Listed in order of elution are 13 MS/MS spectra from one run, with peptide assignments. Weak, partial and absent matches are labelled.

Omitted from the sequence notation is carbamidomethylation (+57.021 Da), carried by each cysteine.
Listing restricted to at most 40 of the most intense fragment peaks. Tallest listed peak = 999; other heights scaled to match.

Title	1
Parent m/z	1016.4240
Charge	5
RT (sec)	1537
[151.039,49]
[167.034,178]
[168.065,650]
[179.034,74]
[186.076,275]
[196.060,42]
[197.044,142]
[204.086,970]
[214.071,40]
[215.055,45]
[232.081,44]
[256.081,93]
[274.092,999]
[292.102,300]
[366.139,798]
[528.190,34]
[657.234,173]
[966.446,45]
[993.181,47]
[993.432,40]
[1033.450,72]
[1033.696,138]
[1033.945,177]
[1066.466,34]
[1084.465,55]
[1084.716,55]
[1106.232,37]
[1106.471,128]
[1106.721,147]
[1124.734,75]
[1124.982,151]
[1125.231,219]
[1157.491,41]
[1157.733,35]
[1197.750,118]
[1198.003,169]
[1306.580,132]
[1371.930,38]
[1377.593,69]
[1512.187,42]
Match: unknown

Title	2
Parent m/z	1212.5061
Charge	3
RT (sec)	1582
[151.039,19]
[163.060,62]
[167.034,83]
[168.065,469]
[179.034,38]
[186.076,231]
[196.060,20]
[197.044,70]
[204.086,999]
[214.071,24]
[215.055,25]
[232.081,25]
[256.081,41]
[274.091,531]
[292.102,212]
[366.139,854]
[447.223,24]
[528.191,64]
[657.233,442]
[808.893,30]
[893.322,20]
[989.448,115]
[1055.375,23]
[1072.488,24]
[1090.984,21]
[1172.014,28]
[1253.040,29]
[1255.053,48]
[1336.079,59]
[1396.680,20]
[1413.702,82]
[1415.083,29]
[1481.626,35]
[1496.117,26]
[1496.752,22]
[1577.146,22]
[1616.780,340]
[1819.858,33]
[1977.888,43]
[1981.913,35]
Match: unidentified

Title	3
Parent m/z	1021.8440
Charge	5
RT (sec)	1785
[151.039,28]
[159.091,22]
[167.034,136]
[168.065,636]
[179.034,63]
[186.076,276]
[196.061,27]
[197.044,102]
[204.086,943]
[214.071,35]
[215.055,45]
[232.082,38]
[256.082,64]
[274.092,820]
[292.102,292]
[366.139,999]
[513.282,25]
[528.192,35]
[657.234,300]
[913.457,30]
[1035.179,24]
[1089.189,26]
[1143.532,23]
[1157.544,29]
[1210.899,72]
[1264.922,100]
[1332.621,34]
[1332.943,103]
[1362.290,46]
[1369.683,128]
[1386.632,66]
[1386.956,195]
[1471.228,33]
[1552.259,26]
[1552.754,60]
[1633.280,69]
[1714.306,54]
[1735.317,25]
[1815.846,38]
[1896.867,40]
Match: no confident match

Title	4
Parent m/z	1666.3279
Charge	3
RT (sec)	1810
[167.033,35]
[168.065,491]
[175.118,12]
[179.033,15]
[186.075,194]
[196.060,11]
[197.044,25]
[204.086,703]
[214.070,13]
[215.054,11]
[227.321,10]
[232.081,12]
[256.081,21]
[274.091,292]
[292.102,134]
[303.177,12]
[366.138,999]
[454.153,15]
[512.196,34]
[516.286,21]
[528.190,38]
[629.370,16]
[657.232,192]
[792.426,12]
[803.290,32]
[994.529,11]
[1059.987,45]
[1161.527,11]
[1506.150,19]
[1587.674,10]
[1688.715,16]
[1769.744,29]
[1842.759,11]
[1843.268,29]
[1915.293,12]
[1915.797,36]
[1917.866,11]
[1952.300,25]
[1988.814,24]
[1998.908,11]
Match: QDQCIYN[Glycan:HexNAc6Hex7Fuc1NeuAc2]TTYLNVQR
Certainty: high
Monoisotopic mass: 4995.9842 Da
Fragment assignments: 175.118 is y1 +R; 303.177 is y2 +Q; 516.286 is y4 +NV; 629.370 is y5 +L; 792.426 is y6 +Y; 994.529 is y8 +TT; 168.065 is oxonium HexNAc-2H2O; 186.075 is oxonium HexNAc-H2O; 204.086 is oxonium HexNAc; 274.091 is oxonium NeuAc-H2O; 292.102 is oxonium NeuAc; 366.138 is oxonium HexHexNAc; 512.196 is oxonium HexHexNAcFuc; 528.190 is oxonium Hex2HexNAc; 657.232 is oxonium HexHexNAcNeuAc; 1059.987 is Y1++; 1161.527 is Y2++

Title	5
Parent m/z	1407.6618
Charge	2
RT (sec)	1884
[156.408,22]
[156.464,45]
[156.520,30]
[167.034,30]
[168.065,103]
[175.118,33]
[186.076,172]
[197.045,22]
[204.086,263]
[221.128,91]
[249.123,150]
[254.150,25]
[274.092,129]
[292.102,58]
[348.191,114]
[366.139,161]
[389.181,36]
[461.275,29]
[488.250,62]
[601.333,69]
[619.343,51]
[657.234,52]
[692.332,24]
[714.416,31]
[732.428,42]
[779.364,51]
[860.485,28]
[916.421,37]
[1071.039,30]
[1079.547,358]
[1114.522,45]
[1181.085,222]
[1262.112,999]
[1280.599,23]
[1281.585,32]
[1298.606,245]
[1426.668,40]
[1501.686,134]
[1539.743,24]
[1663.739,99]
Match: TFVLSALQPSPTHSSSNTQR plus O-linked sugar of composition HexNAc1Hex1NeuAc1 (+656.228 Da), site not determined
Certainty: high
Fragment assignments: 175.118 is y1 +R; 692.332 is y6; 779.364 is y7 +S; 916.421 is y8 +H; 1114.522 is y10 +PT; 1298.606 is y12 +PS; 1426.668 is y13 +Q; 1539.743 is y14 +L; 249.123 is b2 +TF; 348.191 is b3 +V; 461.275 is b4 +L; 619.343 is b6 +SA; 732.428 is b7 +L; 860.485 is b8 +Q; 1280.599 is y12-H2O; 1281.585 is y12-NH3; 601.333 is b6-H2O; 714.416 is b7-H2O; 221.128 is a2; 168.065 is oxonium HexNAc-2H2O; 186.076 is oxonium HexNAc-H2O; 204.086 is oxonium HexNAc; 274.092 is oxonium NeuAc-H2O; 292.102 is oxonium NeuAc; 366.139 is oxonium HexHexNAc; 657.234 is oxonium HexHexNAcNeuAc; 1079.547 is Y0++; 1181.085 is Y1++

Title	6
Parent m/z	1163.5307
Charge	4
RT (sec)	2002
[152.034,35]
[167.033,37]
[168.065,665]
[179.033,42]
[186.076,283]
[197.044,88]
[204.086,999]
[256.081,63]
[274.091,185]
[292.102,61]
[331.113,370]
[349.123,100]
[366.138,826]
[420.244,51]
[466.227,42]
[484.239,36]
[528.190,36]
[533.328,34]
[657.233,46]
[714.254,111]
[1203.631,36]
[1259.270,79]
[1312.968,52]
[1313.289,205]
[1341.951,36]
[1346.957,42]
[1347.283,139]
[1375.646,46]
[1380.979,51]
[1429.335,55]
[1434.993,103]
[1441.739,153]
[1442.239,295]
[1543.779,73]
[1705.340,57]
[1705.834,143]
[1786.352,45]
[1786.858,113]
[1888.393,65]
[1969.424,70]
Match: unidentified

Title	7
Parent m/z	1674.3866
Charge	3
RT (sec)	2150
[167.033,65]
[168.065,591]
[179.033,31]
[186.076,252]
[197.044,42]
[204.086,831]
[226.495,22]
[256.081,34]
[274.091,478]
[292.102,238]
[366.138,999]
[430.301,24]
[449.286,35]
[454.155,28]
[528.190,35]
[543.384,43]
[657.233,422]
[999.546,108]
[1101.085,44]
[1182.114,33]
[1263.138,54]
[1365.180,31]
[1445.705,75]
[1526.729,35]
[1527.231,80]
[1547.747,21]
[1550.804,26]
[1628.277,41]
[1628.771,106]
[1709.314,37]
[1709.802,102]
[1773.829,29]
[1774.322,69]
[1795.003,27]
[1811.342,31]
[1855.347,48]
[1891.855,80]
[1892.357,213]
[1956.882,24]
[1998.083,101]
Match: VVLHPN[Glycan:HexNAc6Hex7NeuAc3]YSQVDIGLIK
Certainty: high
Monoisotopic mass: 5020.1362 Da
Fragment assignments: 430.301 is y4; 543.384 is y5 +I; 449.286 is b4; 168.065 is oxonium HexNAc-2H2O; 186.076 is oxonium HexNAc-H2O; 204.086 is oxonium HexNAc; 274.091 is oxonium NeuAc-H2O; 292.102 is oxonium NeuAc; 366.138 is oxonium HexHexNAc; 528.190 is oxonium Hex2HexNAc; 657.233 is oxonium HexHexNAcNeuAc; 999.546 is Y1++; 1101.085 is Y2++; 1182.114 is Y3++; 1263.138 is Y4++; 1795.003 is Y0; 1998.083 is Y1

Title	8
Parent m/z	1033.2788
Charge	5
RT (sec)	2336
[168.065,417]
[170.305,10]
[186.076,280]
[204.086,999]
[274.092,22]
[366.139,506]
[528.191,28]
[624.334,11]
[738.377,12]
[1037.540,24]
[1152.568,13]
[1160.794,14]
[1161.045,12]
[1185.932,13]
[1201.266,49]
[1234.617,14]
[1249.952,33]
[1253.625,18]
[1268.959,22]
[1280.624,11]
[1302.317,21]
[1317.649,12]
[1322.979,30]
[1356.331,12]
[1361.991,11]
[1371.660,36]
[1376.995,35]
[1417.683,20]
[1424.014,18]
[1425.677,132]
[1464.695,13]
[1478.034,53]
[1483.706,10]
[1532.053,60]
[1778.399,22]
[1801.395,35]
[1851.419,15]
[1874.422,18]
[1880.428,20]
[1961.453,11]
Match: EEQFN[Glycan:HexNAc5Hex4Fuc1]STFRVVSVLTVVHQDWLNGKEYK
Certainty: high
Monoisotopic mass: 5161.3549 Da
Fragment assignments: 624.334 is y5; 738.377 is y6 +N; 1037.540 is y8 +WL; 1152.568 is y9 +D; 1280.624 is y10 +Q; 1417.683 is y11 +H; 168.065 is oxonium HexNAc-2H2O; 186.076 is oxonium HexNAc-H2O; 204.086 is oxonium HexNAc; 366.139 is oxonium HexHexNAc; 528.191 is oxonium Hex2HexNAc; 1185.932 is Y1+++; 1234.617 is Y1+Fuc+++; 1253.625 is Y2+++; 1302.317 is Y2+Fuc+++; 1778.399 is Y1++; 1851.419 is Y1+Fuc++

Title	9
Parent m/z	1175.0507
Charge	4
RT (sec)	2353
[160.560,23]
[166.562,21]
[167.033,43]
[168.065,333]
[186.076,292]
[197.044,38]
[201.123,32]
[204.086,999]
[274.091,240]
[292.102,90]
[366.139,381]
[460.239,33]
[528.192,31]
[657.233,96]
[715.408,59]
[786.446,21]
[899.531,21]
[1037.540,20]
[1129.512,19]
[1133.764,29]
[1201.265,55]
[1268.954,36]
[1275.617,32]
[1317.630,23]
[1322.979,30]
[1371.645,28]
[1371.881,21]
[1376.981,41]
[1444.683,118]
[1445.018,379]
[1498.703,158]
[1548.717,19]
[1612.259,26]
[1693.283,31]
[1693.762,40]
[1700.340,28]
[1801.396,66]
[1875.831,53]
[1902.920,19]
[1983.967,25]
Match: not identified

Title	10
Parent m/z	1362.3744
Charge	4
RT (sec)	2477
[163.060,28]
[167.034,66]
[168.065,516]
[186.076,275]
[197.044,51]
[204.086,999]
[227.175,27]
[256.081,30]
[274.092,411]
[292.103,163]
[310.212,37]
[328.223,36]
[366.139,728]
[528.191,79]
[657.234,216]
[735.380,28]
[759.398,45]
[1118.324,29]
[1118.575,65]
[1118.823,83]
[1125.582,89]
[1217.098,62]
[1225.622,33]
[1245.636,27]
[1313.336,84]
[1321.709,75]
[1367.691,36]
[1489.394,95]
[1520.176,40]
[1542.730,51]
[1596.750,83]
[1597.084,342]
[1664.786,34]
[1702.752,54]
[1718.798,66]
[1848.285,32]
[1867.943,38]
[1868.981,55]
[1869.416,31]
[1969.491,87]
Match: no peptide assigned

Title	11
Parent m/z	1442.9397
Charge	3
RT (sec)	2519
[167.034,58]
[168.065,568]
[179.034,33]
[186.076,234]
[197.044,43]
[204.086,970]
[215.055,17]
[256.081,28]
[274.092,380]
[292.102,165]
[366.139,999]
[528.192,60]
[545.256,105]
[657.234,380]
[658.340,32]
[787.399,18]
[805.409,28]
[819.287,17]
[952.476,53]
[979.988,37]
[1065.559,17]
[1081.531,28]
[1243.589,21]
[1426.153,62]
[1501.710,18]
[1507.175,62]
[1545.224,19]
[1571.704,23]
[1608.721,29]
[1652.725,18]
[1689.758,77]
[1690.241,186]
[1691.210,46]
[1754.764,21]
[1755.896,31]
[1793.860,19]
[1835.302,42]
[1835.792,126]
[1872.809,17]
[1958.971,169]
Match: YLGN[Glycan:HexNAc5Hex6NeuAc2]ATAIFFLPDEGK as its M+1 isotope
Certainty: high
Monoisotopic mass: 4324.7926 Da
Fragment assignments: 545.256 is y5; 658.340 is y6 +L; 805.409 is y7 +F; 952.476 is y8 +F; 1065.559 is y9 +I; 787.399 is b8-NH3; 1081.531 is b10-NH3; 168.065 is oxonium HexNAc-2H2O; 186.076 is oxonium HexNAc-H2O; 204.086 is oxonium HexNAc; 274.092 is oxonium NeuAc-H2O; 292.102 is oxonium NeuAc; 366.139 is oxonium HexHexNAc; 528.192 is oxonium Hex2HexNAc; 657.234 is oxonium HexHexNAcNeuAc; 979.988 is Y1++; 1243.589 is Y4++; 1755.896 is Y0; 1958.971 is Y1

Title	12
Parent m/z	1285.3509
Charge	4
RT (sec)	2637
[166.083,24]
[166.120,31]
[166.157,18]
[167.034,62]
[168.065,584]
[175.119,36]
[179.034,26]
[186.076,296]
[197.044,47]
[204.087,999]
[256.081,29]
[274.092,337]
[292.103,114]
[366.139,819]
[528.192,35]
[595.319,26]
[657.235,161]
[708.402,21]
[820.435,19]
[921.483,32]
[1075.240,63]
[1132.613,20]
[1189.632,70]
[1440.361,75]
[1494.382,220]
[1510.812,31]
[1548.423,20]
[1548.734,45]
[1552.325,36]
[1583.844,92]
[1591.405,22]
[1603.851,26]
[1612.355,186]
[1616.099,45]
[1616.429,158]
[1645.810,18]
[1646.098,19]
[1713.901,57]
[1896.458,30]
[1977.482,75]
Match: unidentified

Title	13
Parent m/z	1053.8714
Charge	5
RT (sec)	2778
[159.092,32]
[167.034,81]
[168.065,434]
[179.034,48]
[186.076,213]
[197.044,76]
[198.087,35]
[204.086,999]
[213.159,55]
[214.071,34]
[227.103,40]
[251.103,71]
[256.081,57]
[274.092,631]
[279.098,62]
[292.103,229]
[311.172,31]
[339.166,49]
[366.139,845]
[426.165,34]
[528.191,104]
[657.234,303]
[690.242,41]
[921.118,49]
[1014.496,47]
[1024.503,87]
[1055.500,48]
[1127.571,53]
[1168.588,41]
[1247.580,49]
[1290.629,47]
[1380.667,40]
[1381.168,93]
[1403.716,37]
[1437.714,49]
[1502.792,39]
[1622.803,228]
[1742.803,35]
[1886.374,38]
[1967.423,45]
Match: IVLDPSGSMNIYLVLDGSDSIGASNFTGAK plus an N-glycan near 2223 Da; its composition is open, taking the precursor as the M+1 isotope peak
Certainty: high
Fragment assignments: 213.159 is b2 +IV; 1014.496 is b10; 1127.571 is b11 +I; 1290.629 is b12 +Y; 1403.716 is b13 +L; 1502.792 is b14 +V; 168.065 is oxonium HexNAc-2H2O; 186.076 is oxonium HexNAc-H2O; 204.086 is oxonium HexNAc; 366.139 is oxonium HexHexNAc; 528.191 is oxonium Hex2HexNAc; 1622.803 is Y1++; 1886.374 is Y4++; 1967.423 is Y5++

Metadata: Recorded for this sample: material: plasma. Peptides were produced with trypsin as the protease. How were the ions fragmented? By HCD.